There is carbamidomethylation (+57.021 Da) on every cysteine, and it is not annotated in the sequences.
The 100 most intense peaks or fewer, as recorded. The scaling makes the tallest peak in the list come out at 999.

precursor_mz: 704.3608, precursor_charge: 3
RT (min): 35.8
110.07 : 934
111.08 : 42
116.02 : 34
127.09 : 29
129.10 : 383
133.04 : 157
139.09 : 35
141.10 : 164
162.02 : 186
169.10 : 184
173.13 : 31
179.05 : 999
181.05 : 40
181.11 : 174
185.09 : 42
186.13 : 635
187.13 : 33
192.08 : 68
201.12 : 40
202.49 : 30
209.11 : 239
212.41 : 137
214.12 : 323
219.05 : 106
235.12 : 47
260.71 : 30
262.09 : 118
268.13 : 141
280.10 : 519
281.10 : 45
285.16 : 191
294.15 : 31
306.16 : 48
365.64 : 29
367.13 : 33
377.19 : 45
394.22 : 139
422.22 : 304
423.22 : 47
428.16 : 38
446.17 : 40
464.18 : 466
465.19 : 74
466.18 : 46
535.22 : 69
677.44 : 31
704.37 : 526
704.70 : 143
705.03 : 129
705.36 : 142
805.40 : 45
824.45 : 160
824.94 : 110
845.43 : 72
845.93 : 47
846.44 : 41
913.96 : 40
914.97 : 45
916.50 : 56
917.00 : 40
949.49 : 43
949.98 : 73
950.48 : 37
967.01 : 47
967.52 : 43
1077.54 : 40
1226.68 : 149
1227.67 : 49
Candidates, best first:
  NVAHPATNTKVDKTVAPSTC (very high)
Molecular formula: C88H147N27O31S
Calculated monoisotopic mass: 2110.0477 Da
Error: +6.1 ppm
Share of listed intensity explained: 81%
Bonds covered: 10 of 19
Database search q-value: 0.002
Observed mass: 2110.061 Da
Order taken from the database: N1-V2, P5-N8, T9-K10, V11-V15
Annotated peaks: 110.07 = imm(H); 111.08 = imm(H) iso1; 133.04 = imm(C(cam)); 141.10 = internal PA-CO; 169.10 = internal PA; 179.05 = y_1; 181.11 = internal AH-CO; 185.09 = internal PS; 186.13 = a_2; 187.13 = a_2 iso1; 209.11 = internal AH; 214.12 = b_2; 235.12 = internal HP; 262.09 = y_2-H2O; 268.13 = b_3-NH3; 280.10 = y_2; 281.10 = y_2 iso1; 285.16 = b_3; 306.16 = internal AHP; 367.13 = y_3; 394.22 = a_4; 422.22 = b_4; 423.22 = b_4 iso1; 446.17 = y_4-H2O; 464.18 = y_4; 465.19 = y_4 iso1; 535.22 = y_5; 704.37 = p³⁺; 704.70 = p³⁺ iso1; 705.03 = p³⁺ iso2; 705.36 = p³⁺ iso3; 805.40 = b_8; 824.45 = b_16²⁺; 845.43 = y_16²⁺; 845.93 = y_16²⁺ iso1; 846.44 = y_16²⁺ iso2; 913.96 = y_17²⁺; 916.50 = b_18²⁺; 917.00 = b_18²⁺ iso1; 949.49 = y_18²⁺; 967.01 = b_19²⁺; 967.52 = b_19²⁺ iso1; 1077.54 = y_10

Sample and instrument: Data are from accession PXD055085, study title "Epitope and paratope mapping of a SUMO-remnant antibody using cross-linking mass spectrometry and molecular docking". Sample: Oryctolagus sp. 'Rabbit_OD'. Recorded for this sample: material: purified SUMO-remnant antibody; treatment: cross-linked with NQTGG peptide (DSS). The enzyme used for digestion was chymotrypsin.